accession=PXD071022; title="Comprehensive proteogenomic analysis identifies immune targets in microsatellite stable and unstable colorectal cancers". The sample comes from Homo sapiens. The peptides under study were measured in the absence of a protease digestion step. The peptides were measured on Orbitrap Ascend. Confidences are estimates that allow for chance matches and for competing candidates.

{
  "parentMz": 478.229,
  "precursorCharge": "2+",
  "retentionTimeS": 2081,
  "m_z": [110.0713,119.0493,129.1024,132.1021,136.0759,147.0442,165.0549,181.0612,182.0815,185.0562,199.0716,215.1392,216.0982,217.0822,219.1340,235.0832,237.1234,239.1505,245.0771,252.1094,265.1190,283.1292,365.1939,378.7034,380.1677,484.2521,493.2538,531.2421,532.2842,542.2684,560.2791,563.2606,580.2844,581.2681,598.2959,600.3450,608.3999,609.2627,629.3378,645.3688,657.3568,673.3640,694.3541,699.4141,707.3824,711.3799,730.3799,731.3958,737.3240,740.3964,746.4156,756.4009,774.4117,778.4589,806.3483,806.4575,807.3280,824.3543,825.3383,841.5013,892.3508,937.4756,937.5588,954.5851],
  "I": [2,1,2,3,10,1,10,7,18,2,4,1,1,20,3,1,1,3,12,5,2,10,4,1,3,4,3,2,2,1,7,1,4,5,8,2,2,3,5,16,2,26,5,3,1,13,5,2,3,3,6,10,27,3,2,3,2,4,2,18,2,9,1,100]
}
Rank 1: DEINHQSL 99%
Chemical formula: C39H62N12O16; Monoisotopic mass: 954.4407 Da; Bond coverage: 6 of 7; Organism: Homo sapiens; Observed mass: 954.443 Da; Residues whose order the peaks leave open: D1-E2
Assigned peaks: 110.0713 (immonium H) | 132.1021 (y1) | 217.0822 (a2) | 219.1340 (y2) | 245.0771 (b2) | 365.1939 (internal INH) | 380.1677 (internal NHQ) | 484.2521 (y4) | 493.2538 (internal INHQ) | 580.2844 (y5-H2O) | 581.2681 (y5-NH3) | 598.2959 (y5) | 609.2627 (b5) | 694.3541 (y6-NH3) | 711.3799 (y6) | 737.3240 (b6) | 806.3483 (b7-H2O) | 807.3280 (b7-NH3) | 824.3543 (b7)
Looks chimeric with: SQRSTLTY [z=2] - 182.0815 (y1) | 216.0982 (b2) | 283.1292 (y2) | 560.2791 (b5) | 673.3640 (b6) | 740.3964 (y6) | 774.4117 (b7)